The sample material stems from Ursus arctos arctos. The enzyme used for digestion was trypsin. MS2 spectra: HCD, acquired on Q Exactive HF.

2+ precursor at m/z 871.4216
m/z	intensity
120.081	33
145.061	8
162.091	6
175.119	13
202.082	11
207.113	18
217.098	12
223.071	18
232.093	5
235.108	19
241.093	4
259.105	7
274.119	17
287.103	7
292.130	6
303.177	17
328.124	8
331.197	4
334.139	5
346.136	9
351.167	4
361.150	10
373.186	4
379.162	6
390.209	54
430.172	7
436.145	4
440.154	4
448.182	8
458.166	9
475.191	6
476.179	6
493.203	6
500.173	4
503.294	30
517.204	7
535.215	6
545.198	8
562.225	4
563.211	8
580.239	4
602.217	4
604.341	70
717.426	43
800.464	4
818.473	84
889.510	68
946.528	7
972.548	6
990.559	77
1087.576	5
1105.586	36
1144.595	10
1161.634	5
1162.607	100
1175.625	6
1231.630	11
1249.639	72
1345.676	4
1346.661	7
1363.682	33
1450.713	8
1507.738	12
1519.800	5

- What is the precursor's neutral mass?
  Mass (neutral) 1740.829 Da, computed as (m/z − 1.00728) × 2.

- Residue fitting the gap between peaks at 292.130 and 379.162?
  The gap equals 87.032 and corresponds to serine (S), which has a residue mass of 87.032.

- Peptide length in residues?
  It contains 18 residues.

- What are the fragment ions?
  175.119 y1 +R | 303.177 y3 +GA | 390.209 y4 +S | 503.294 y5 +I | 604.341 y6 +T | 717.426 y7 +L | 818.473 y8 +T | 889.510 y9 +A | 990.559 y10 +T | 1105.586 y11 +N[Deamidated] | 1162.607 y12 +G | 1249.639 y13 +S | 1363.682 y14 +N | 1450.713 y15 +S | 1507.738 y16 +G | 235.108 b2 +FS | 292.130 b3 +G | 379.162 b4 +S | 493.203 b5 +N | 580.239 b6 +S | 373.186 y4-NH3 | 800.464 y8-H2O | 972.548 y10-H2O | 1087.576 y11-H2O | 1144.595 y12-H2O | 1231.630 y13-H2O | 1345.676 y14-H2O | 1346.661 y14-NH3 | 217.098 b2-H2O | 274.119 b3-H2O | 361.150 b4-H2O | 475.191 b5-H2O | 476.179 b5-NH3 | 562.225 b6-H2O | 563.211 b6-NH3 | 207.113 a2 | 351.167 a4 | 145.061 SG internal | 202.082 SN internal | 232.093 SGS internal | 241.093 GSN-H2O internal | 259.105 GSN internal | 346.136 SGSN internal | 120.081 imm. F

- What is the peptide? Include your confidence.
  FSGSNSGN[Deamidated]TATLTISGAR
Certainty: confident

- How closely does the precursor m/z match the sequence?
  Expected m/z 871.4212; deviation +0.5 ppm.

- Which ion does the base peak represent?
  The signal at m/z 1162.607 corresponds to y12, namely the last 12 residues (GNTATLTISGAR), charge 1+.

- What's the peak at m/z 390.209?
  The annotation at m/z 390.209 is y4, which stands for the last 4 residues (SGAR), charge 1+.

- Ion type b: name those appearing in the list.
  b2, b3, b4, b5 and b6.